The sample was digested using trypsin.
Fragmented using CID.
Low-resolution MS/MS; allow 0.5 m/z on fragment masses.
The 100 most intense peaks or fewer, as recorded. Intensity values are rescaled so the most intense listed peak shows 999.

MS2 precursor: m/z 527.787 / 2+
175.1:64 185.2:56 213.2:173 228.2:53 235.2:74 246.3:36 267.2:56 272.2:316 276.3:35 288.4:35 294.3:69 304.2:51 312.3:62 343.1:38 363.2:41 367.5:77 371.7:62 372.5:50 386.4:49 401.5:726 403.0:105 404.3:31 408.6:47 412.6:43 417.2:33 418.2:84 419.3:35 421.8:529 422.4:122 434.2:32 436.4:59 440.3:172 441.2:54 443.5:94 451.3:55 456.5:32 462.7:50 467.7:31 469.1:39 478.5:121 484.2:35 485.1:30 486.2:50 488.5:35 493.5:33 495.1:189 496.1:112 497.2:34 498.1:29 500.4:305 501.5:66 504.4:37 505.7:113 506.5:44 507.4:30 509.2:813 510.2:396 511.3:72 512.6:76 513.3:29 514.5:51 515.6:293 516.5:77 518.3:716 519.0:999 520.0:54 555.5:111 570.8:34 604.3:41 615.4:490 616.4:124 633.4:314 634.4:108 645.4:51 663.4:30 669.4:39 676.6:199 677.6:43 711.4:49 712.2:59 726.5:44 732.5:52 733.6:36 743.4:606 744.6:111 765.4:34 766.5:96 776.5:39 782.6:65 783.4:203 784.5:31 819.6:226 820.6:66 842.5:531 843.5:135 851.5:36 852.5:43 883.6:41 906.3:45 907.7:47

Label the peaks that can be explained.
175.1 y1; 185.2 a2; 213.2 b2; 272.2 y2; 294.3 b3-H2O; 312.3 b3; 421.8 y8 2+; 422.4 b4-H2O; 440.3 b4; 441.2 b4 13C; 443.5 y4; 478.5 y9 2+; 500.4 y5; 501.5 y5 13C; 519.0 precursor-H2O 2+; 555.5 b5; 615.4 y6; 616.4 y6 13C; 669.4 b7; 743.4 y7; 744.6 y7 13C; 765.4 b8-H2O; 766.5 b8-NH3; 783.4 b8; 784.5 b8 13C; 842.5 y8; 843.5 y8 13C

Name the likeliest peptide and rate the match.
VLVQDGGNPR 99%